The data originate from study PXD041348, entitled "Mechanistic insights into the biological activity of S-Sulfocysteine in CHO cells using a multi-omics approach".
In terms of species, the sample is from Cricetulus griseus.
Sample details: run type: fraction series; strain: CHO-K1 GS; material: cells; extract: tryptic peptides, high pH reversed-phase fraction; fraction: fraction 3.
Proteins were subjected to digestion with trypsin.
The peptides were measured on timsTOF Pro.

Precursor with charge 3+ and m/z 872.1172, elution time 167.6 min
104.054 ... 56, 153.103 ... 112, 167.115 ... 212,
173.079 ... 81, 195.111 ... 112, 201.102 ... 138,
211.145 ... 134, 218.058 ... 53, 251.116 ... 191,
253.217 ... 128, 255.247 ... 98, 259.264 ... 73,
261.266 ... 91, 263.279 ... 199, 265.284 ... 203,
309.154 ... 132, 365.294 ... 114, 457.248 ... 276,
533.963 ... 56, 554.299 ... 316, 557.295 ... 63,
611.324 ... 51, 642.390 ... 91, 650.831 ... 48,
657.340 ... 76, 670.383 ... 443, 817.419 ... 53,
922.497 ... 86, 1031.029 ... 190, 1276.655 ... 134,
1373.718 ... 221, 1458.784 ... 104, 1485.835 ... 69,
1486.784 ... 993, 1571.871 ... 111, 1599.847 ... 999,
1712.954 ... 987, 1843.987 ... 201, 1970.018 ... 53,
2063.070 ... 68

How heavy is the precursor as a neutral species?
2613.330 Da, found by subtracting 1.00728 from the m/z and multiplying the difference by 3.

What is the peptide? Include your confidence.
[TMTpro]-DHLPPPGEEPLILMC[Carbamidomethyl]GPPPMI
Match confidence: 0.99

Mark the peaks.
1599.847	b12+
1486.784	b11+
1712.954	b13+
670.383	b3+
554.299	y5+
457.248	y4+
1373.718	b10+
1843.987	b14+
1031.029	b16++
211.145	int(LP)
1276.655	b9+
195.111	int(PP)
1571.871	a12+
1458.784	a11+
642.390	a3+
922.497	b14++
557.295	b2+
104.054	immonium M
218.058	int(C[Carbamidomethyl]G)
611.324	y6+